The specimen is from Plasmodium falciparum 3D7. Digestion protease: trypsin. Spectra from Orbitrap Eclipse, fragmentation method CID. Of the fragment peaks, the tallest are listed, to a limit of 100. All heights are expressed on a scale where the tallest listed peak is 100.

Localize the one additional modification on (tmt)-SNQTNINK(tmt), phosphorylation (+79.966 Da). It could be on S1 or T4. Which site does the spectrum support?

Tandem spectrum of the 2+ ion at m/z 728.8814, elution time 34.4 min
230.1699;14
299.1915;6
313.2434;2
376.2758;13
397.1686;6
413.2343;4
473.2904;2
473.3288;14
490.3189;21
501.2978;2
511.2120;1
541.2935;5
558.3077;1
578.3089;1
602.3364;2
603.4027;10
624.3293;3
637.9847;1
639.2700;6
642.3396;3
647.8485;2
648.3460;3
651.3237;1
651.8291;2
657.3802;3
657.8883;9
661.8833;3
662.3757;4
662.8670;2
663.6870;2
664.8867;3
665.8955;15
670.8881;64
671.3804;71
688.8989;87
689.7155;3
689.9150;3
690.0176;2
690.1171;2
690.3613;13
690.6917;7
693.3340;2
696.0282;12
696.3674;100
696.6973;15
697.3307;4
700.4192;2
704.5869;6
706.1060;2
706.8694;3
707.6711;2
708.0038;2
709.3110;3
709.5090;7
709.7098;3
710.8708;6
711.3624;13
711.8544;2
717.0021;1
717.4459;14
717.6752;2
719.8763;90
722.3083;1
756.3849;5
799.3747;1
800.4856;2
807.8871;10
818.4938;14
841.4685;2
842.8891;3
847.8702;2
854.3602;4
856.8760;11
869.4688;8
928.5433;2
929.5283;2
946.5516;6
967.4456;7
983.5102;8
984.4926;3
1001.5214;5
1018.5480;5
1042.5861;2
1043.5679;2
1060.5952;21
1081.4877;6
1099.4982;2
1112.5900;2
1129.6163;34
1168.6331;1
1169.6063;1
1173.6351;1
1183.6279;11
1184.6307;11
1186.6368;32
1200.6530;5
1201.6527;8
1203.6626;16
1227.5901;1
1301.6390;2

The modified site is S1, giving (tmt)-S(ph)NQTNINK(tmt). Looking at b1 at 397.1686, y5 at 818.4938 and y7 at 1060.5952, the match is with S1, not with T4.

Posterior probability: 99%
Assignments:
376.2758,y1
490.3189,y2
603.4027,y3
717.4459,y4
818.4938,y5
946.5516,y6
1060.5952,y7
397.1686,b1
511.2120,b2
639.2700,b3
854.3602,b5
967.4456,b6
1081.4877,b7
473.2904,y2-NH3
700.4192,y4-NH3
800.4856,y5-H2O
928.5433,y6-H2O
929.5283,y6-NH3
1042.5861,y7-H2O
1043.5679,y7-NH3
413.2343,b2-H3PO4
541.2935,b3-H3PO4
642.3396,b4-H3PO4
722.3083,b4-H2O
756.3849,b5-H3PO4
869.4688,b6-H3PO4
983.5102,b7-H3PO4
719.8763,precursor-H2O(2+)
230.1699,cleaved tag